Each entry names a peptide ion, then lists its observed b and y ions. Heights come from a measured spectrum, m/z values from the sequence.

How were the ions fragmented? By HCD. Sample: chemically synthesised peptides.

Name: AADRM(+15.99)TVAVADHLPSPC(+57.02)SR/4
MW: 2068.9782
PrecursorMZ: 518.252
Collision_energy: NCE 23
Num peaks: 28
143.0815 4 b2
175.1190 5 y1
260.1208 4 y4 2+
331.6500 5 b6 2+
352.1632 7 y6 2+
381.1842 11 b7 2+
408.7053 2 y7 2+
413.5364 4 y11 3+
416.7027 5 b8 2+
437.2154 7 y12 3+
477.2347 2 y8 2+
517.9243 18 b15 3+
519.2344 9 y4
534.7482 4 y9 2+
561.2449 5 b5
570.2667 19 y10 2+
619.8010 26 y11 2+
627.7984 5 b12 2+
643.3086 11 y17 3+
655.3195 100 y12 2+
662.2927 16 b6
666.9877 4 y18 3+
684.3405 5 b13 2+
703.3192 33 y6
704.8537 4 y13 2+
776.3828 2 b15 2+
816.4033 4 y7
832.3982 5 b8

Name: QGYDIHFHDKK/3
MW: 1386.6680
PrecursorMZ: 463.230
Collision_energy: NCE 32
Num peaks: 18
147.1128 57 y1
186.0873 7 b2
275.2078 100 y2
337.6847 12 y5 2+
349.1506 11 b3
390.2347 21 y3
406.2141 84 y6 2+
462.7561 66 y7 2+
464.1776 2 b4
520.2696 89 y8 2+
527.2936 45 y4
601.8013 21 y9 2+
621.2885 20 b10 2+
630.3120 25 y10 2+
674.3621 71 y5
811.4210 30 y6
924.5050 2 y7
1039.5320 2 y8

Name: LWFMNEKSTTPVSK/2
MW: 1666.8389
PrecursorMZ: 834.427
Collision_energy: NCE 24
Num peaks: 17
147.1128 10 y1
234.1448 33 y2
300.1707 46 b2
333.2133 7 y3
430.2660 52 y4
447.2391 24 b3
684.8450 100 y12 2+
719.3934 10 y7
777.8847 26 y13 2+
821.3651 8 b6
847.4883 12 y8
976.5309 11 y9
1090.5739 30 y10
1221.6144 11 y11
1238.5874 30 b10
1368.6827 39 y12
1434.7086 8 b12

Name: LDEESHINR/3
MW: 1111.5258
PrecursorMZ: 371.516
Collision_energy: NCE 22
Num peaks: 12
175.1190 2 y1
229.1183 8 b2
270.1561 3 y4 2+
289.1619 5 y2
313.6721 8 y5 2+
378.1934 7 y6 2+
402.2459 6 y3
442.7147 27 y7 2+
500.2281 100 y8 2+
539.3049 4 y4
626.3369 5 y5
755.3795 2 y6

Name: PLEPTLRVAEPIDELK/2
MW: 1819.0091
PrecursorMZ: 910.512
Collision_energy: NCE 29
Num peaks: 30
147.1128 38 y1
211.1441 39 b2
260.1969 59 y2
340.1867 59 b3
389.2395 32 y3
504.2664 28 y4
553.8138 7 b10 2+
602.3402 22 b11 2+
658.8823 9 b12 2+
714.4033 60 y6
716.3958 43 b13 2+
740.9221 81 y13 2+
780.9171 83 b14 2+
805.4434 32 y14 2+
807.4723 7 b7
837.4590 28 b15 2+
843.4458 10 y7
906.5407 9 b8
914.4829 6 y8
977.5778 14 b9
1013.5513 6 y9
1106.6205 100 b10
1169.6525 5 y10
1203.6732 4 b11
1316.7573 24 b12
1431.7842 59 b13
1480.8369 48 y13
1560.8268 71 b14
1609.8795 10 y14
1673.9109 25 b15

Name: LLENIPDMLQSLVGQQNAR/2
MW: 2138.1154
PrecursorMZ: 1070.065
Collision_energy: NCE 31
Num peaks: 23
175.1190 3 y1
227.1754 19 b2
246.1561 2 y2
356.2180 9 b3
360.1990 4 y3
470.2609 31 b4
488.2576 6 y4
583.3450 15 b5
616.3162 3 y5
673.3376 31 y6
772.4060 14 y7
778.8961 5 y14 2+
835.4382 1 y15 2+
885.4901 6 y8
926.4652 2 b8
972.5221 17 y9
1100.5807 15 y10
1213.6648 9 y11
1344.7052 10 y12
1459.7322 4 y13
1556.7849 100 y14
1669.8690 2 y15
1783.9120 1 y16

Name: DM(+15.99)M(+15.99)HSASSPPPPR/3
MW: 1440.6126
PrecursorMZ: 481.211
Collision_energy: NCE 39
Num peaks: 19
175.1190 15 y1
185.1159 2 y3 2+
233.6423 23 y4 2+
263.0696 3 b2
272.1717 9 y2
282.1686 21 y5 2+
317.6016 3 b5 2+
353.1202 2 b6 2+
369.2245 43 y3
410.1050 2 b3
466.2773 100 y4
547.1639 5 b4
563.3300 34 y5
634.1960 6 b5
650.3621 4 y6
705.2331 6 b6
737.3940 3 y7
792.2651 2 b7
879.2971 2 b8

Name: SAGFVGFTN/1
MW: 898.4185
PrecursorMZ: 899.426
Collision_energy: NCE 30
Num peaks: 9
133.0608 18 y1
159.0764 11 b2
216.0979 60 b3
234.1084 70 y2
363.1663 100 b4
438.1983 17 y4
462.2347 18 b5
519.2562 32 b6
537.2667 30 y5

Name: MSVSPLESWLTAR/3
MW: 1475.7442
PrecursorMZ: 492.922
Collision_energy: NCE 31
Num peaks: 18
175.1190 33 y1
219.0798 24 b2
246.1561 9 y2
318.1482 9 b3
347.2037 26 y3
405.1802 34 b4
460.2878 100 y4
502.2330 24 b5
536.7929 16 y9 2+
580.3090 5 y10 2+
615.3171 17 b6
646.3671 44 y5
733.3992 60 y6
744.3597 9 b7
831.3917 5 b8
862.4418 30 y7
975.5258 8 y8
1072.5786 8 y9

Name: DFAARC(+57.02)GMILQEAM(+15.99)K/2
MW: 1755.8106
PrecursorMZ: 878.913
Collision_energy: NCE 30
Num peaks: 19
147.1128 51 y1
263.1026 12 b2
294.1482 67 y2
334.1397 13 b3
365.1853 55 y3
494.2279 32 y4
561.2780 28 b5
568.2730 24 b10 2+
622.2865 14 y5
632.3022 10 b11 2+
696.8235 27 b12 2+
735.3705 16 y6
821.3991 47 y14 2+
909.3705 33 b8
1022.4547 88 b9
1135.5387 100 b10
1263.5973 54 b11
1392.6399 50 b12
1463.6770 57 b13

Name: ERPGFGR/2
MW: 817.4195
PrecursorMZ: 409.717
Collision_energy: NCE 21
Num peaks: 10
175.1190 5 y1
232.1404 2 y2
267.1452 15 y5 2+
286.1510 26 b2
345.1957 100 y6 2+
379.2088 1 y3
436.2303 2 y4
533.2831 55 y5
587.2936 2 b5
644.3151 7 b6